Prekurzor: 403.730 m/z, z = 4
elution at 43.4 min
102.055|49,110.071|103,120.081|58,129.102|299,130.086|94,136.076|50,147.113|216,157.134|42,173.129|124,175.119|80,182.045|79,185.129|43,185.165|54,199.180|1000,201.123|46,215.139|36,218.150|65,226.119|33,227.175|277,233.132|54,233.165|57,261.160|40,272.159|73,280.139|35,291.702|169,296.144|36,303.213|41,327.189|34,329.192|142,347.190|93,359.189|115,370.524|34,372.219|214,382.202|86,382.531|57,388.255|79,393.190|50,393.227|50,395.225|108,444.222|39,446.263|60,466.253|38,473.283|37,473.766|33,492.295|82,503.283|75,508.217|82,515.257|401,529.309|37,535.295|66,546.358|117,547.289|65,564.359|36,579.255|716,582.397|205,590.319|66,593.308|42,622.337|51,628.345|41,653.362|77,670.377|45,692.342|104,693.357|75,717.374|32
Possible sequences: {"TKIDSKIPEGPVAEK": "strong"}
Modifications: none | Calculated mass: 1610.8879 Da | Intensity explained: 14% | Cleavages seen: 4 of 14 | Precursor neutral mass: 1610.891 Da
Fragment ions: imm E = 102.055 | y1-H2O = 129.102 | y1-NH3 = 130.086 | y1 = 147.113 | y5++ = 272.159 | y3 = 347.190 | y4 = 446.263 | b10++ = 535.295

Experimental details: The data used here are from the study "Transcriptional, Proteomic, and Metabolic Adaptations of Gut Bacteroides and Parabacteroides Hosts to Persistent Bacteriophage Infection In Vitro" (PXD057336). Proteins were subjected to digestion with trypsin. Mass spectrometer: Orbitrap Exploris 480. Fragmentation method: HCD.